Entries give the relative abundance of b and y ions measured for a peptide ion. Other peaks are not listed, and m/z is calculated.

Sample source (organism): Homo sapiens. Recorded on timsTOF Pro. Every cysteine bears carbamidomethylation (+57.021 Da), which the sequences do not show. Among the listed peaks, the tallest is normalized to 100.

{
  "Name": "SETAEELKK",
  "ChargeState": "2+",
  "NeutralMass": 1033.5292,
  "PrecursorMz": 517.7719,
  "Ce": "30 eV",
  "ms2": {"217.082": [99, "b_2"], "275.208": [76, "y_2"], "318.130": [69, "b_3"], "388.292": [83, "y_3"], "517.334": [86, "y_4"], "518.209": [50, "b_5"], "646.377": [7, "y_5"], "647.252": [65, "b_6"], "717.414": [55, "y_6"], "760.336": [36, "b_7"], "818.462": [100, "y_7"], "888.431": [49, "b_8"], "947.504": [57, "y_8"]}
}

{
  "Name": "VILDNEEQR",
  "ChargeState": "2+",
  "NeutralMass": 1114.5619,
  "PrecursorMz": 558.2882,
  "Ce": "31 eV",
  "ms2": {"303.178": [51, "y_2"], "432.220": [63, "y_3"], "675.306": [100, "y_5"], "790.333": [30, "y_6"], "903.417": [69, "y_7"], "1016.501": [47, "y_8"]}
}

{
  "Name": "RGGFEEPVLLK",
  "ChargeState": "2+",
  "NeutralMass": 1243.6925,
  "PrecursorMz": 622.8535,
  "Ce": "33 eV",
  "ms2": {"260.197": [59, "y_2"], "373.281": [59, "y_3"], "547.262": [25, "b_5"], "569.402": [32, "y_5"], "676.305": [100, "b_6"], "773.358": [33, "b_7"], "872.426": [25, "b_8"], "985.510": [37, "b_9"], "1098.594": [42, "b_10"]}
}

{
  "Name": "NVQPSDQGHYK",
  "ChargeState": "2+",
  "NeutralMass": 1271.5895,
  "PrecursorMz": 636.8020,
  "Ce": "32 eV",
  "ms2": {"342.177": [51, "b_3"], "504.257": [53, "y_4"], "632.315": [28, "y_5"], "747.342": [44, "y_6"], "834.374": [21, "y_7"], "931.427": [100, "y_8"], "1059.485": [44, "y_9"]}
}

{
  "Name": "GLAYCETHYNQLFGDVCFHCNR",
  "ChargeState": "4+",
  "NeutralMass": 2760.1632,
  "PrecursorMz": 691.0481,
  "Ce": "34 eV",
  "ms2": {"449.193": [70, "y_3"], "586.251": [100, "y_4"], "656.271": [64, "y_10^2"], "795.334": [30, "b_7"], "799.359": [73, "b_13^2"], "893.351": [45, "y_6"], "983.925": [61, "y_15^2"], "992.419": [59, "y_7"], "1034.449": [97, "y_16^2"], "1107.446": [62, "y_8"], "1164.467": [45, "y_9"], "1311.536": [70, "y_10"]}
}

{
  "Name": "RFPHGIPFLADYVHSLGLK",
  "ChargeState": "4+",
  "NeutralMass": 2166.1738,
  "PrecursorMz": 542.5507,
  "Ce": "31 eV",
  "ms2": {"269.648": [100, "b_4^2"], "298.159": [57, "b_5^2"], "403.227": [66, "b_7^2"], "430.302": [46, "y_4"], "476.761": [93, "b_8^2"], "517.334": [72, "y_5"], "551.798": [70, "y_10^2"], "595.310": [54, "b_5"], "608.340": [94, "y_11^2"], "654.393": [48, "y_6"], "708.394": [75, "b_6"], "753.462": [45, "y_7"], "916.525": [97, "y_8"], "1031.552": [90, "y_9"], "1102.589": [31, "y_10"]}
}

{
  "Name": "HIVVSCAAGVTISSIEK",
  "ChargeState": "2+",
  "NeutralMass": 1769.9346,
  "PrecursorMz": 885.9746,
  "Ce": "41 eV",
  "ms2": {"676.388": [100, "y_6"], "838.424": [90, "b_8"], "876.504": [49, "y_8"], "895.445": [10, "b_9"], "933.525": [10, "y_9"], "1322.662": [51, "y_13"]}
}

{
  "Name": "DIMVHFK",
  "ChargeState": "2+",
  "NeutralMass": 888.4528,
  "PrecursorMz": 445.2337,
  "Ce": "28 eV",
  "ms2": {"294.181": [44, "y_2"], "360.159": [36, "b_3"], "431.240": [36, "y_3"], "530.309": [24, "y_4"], "661.349": [100, "y_5"]}
}

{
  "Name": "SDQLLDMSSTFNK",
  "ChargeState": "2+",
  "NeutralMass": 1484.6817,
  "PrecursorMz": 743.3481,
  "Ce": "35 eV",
  "ms2": {"203.066": [66, "b_2"], "261.156": [57, "y_2"], "331.125": [100, "b_3"], "408.224": [52, "y_3"], "444.209": [60, "b_4"], "509.272": [65, "y_4"], "596.304": [67, "y_5"], "683.336": [66, "y_6"], "814.376": [37, "y_7"], "929.403": [38, "y_8"], "1042.487": [72, "y_9"], "1155.571": [56, "y_10"]}
}

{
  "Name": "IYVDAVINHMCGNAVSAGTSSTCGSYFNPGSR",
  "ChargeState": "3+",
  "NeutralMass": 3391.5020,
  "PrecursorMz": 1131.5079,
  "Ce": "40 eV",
  "ms2": {"416.225": [41, "y_4"], "491.250": [48, "b_4"], "530.268": [43, "y_5"], "661.356": [34, "b_6"], "677.337": [60, "y_6"], "710.302": [49, "y_13^2"], "744.342": [71, "b_13^2"], "774.440": [54, "b_7"], "789.336": [49, "y_15^2"], "824.855": [100, "y_16^2"], "829.395": [74, "b_15^2"], "840.400": [46, "y_7"], "868.371": [64, "y_17^2"], "872.911": [52, "b_16^2"], "917.905": [37, "y_18^2"], "927.432": [74, "y_8"], "984.453": [18, "y_9"], "987.464": [39, "b_19^2"], "1144.484": [37, "y_10"], "1156.582": [35, "b_10"], "1332.564": [16, "y_12"], "1419.596": [34, "y_13"], "1489.149": [32, "b_28^2"], "1520.643": [25, "y_14"], "1577.665": [38, "y_15"], "1657.782": [24, "b_15"]}
}

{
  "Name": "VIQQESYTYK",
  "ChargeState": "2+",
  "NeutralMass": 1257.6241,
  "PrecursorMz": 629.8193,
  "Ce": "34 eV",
  "ms2": {"411.224": [100, "y_3"], "574.287": [67, "y_4"], "661.319": [89, "y_5"], "790.362": [82, "y_6"], "918.420": [10, "y_7"], "1046.479": [69, "y_8"]}
}

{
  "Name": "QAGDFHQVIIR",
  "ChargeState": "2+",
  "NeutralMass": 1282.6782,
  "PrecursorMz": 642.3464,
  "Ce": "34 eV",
  "ms2": {"288.203": [15, "y_2"], "401.287": [55, "y_3"], "500.355": [67, "y_4"], "628.414": [73, "y_5"], "656.279": [38, "b_6"], "765.473": [100, "y_6"], "912.541": [55, "y_7"], "996.490": [38, "b_9"], "1027.568": [32, "y_8"], "1084.590": [37, "y_9"], "1109.574": [32, "b_10"], "1155.627": [44, "y_10"]}
}

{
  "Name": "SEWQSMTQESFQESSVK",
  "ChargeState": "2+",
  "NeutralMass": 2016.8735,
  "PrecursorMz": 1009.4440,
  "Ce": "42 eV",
  "ms2": {"333.213": [90, "y_3"], "403.161": [90, "b_3"], "420.245": [73, "y_4"], "531.220": [50, "b_4"], "549.288": [100, "y_5"], "618.252": [64, "b_5"], "677.346": [30, "y_6"], "749.292": [78, "b_6"], "824.415": [52, "y_7"], "850.340": [47, "b_7"], "911.447": [37, "y_8"], "978.399": [64, "b_8"], "1168.548": [36, "y_10"], "1269.596": [26, "y_11"], "1341.542": [68, "b_11"], "1400.636": [33, "y_12"], "1487.668": [44, "y_13"], "1598.643": [23, "b_13"]}
}

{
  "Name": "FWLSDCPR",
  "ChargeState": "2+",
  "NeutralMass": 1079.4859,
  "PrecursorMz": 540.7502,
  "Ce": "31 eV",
  "ms2": {"334.155": [56, "b_2"], "432.202": [34, "y_3"], "547.229": [45, "y_4"], "634.261": [100, "y_5"], "747.345": [60, "y_6"], "933.425": [20, "y_7"]}
}